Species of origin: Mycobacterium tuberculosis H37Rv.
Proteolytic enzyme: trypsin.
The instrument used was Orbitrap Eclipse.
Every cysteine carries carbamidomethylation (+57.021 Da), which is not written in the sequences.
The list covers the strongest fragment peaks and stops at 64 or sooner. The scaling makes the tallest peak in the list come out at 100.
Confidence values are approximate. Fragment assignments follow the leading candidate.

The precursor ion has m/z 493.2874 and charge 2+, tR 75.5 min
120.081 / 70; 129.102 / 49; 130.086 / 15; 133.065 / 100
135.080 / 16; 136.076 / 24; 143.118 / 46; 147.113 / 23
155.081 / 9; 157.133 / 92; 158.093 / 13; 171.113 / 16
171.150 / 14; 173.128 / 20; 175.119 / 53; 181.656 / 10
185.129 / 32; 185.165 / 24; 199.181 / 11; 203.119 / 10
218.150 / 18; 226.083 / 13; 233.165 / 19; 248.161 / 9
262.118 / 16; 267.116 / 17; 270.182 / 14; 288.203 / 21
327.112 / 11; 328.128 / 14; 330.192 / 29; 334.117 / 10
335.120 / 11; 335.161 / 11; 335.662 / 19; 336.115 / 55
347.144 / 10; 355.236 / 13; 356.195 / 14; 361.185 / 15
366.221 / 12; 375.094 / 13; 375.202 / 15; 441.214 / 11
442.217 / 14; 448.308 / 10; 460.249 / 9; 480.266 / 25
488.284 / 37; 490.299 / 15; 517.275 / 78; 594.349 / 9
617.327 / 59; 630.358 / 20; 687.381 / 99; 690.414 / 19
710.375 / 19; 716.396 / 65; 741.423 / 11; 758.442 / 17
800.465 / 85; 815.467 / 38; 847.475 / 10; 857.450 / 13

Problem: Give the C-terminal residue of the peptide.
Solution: The residue is arginine (R).

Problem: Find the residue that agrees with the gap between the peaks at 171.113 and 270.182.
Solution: The separation is 99.069, consistent with valine (V) at residue mass 99.068.

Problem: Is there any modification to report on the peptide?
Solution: Modifications to report: none.

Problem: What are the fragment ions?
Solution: [(143.118, "a2"), (158.093, "y1-17"), (171.113, "b2"), (175.119, "y1"), (270.182, "b3"), (375.202, "y3"), (488.284, "y4"), (617.327, "y5"), (716.396, "y6"), (815.467, "y7")]

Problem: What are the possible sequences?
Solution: GIVVELAER, 0.99
Further peaks fit a co-eluting peptide: AILGIGVGER (2+), giving b2 185.129, b4 355.236, y3 361.185, y4 460.249, y5 517.275, y6 630.358, y7 687.381, y8 800.465